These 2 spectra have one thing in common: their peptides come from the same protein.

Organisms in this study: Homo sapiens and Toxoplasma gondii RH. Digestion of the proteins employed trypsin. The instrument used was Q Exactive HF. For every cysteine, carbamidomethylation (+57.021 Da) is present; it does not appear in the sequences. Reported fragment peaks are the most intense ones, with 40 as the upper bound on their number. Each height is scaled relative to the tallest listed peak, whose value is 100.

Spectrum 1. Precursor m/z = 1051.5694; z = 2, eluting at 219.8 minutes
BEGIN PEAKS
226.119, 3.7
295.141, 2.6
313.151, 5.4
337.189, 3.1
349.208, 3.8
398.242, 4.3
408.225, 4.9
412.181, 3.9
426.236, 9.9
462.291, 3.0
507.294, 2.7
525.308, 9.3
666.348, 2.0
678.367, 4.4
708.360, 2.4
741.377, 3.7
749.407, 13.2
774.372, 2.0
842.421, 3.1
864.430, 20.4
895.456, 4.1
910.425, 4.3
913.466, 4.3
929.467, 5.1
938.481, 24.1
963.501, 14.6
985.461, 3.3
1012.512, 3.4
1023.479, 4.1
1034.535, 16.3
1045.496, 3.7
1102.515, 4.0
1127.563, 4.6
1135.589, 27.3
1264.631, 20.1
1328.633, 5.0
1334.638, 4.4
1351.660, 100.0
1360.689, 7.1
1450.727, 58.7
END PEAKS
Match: ILPGASLVSETAVDASEITTK (very strong)
Peaks accounted for: PGA internal 226.12; PGAS internal 313.15; y3+ 349.21; PGASL internal 426.24; y4+ 462.29; y6+ 678.37; y7+ 749.41; y8+ 864.43; y19-H2O++ 929.47; y19++ 938.48; y9+ 963.50; y10+ 1034.54; y11+ 1135.59; y12+ 1264.63; y13-NH3+ 1334.64; y13+ 1351.66; y14+ 1450.73

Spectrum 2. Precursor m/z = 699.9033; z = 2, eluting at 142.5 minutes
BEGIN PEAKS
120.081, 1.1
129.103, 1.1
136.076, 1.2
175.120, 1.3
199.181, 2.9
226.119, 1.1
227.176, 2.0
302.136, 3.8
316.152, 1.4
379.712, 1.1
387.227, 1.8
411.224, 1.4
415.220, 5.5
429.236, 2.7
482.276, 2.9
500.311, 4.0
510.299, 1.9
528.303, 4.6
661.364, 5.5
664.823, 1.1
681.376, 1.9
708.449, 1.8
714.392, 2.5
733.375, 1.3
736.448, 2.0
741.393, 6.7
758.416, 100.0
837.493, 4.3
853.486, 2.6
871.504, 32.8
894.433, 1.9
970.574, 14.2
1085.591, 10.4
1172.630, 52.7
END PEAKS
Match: LLSDVLPGATLGSR (very strong)
Peaks accounted for: y1+ 175.12; a2+ 199.18; PGA internal 226.12; b2+ 227.18; SDV internal 302.14; LSD internal 316.15; y8++ 379.71; b4-H2O+ 411.22; LSDV internal 415.22; b4+ 429.24; a5+ 500.31; b5-H2O+ 510.30; b5+ 528.30; y7+ 661.36; y8-NH3+ 741.39; y8+ 758.42; y9-H2O+ 853.49; y9+ 871.50; y10+ 970.57; y11+ 1085.59; y12+ 1172.63

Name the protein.
SAG-related sequence SRS44 (BN1205_081610, B9QEX1, Toxoplasma gondii).